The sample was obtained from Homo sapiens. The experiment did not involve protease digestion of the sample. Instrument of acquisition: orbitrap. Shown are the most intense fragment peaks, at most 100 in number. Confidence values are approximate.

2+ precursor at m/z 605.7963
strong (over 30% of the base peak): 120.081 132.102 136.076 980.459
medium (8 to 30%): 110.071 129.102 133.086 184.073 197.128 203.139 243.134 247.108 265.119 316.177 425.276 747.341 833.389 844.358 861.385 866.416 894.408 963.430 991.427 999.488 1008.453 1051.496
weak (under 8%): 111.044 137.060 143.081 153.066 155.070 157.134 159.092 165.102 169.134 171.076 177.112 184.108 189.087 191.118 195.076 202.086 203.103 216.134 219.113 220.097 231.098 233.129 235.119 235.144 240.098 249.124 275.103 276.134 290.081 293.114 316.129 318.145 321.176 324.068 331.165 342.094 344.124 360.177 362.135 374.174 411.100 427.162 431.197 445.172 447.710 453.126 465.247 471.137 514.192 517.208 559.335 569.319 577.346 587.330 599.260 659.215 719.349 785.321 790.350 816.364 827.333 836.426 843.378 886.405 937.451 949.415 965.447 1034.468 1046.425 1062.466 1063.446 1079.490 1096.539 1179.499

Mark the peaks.
- y1, 132.10
- y2, 203.14
- y8, 836.43
- y9, 999.49
- y10, 1096.54
- b7, 790.35
- b8, 861.39
- b8++, 431.20
- b9, 1008.45
- b10, 1079.49
- b2-NH3, 195.08
- b8-H2O, 843.38
- b8-NH3, 844.36
- b9-NH3, 991.43
- b10-NH3, 1062.47
- a2, 184.11
- a8, 833.39
- a9, 980.46
- a10, 1051.50
- immonium F, 120.08
- immonium Y, 136.08

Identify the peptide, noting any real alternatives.
NPYDRGSAFAI (secure)

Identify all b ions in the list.
b7, b8, b9 and b10.

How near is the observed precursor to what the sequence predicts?
A theoretical m/z of 605.7962 puts the error at +0.2 ppm.

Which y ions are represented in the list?
y1, y2, y8, y9 and y10.

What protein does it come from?
ATP-dependent RNA helicase DDX1 (DDX1, Q92499), residues 94 to 104.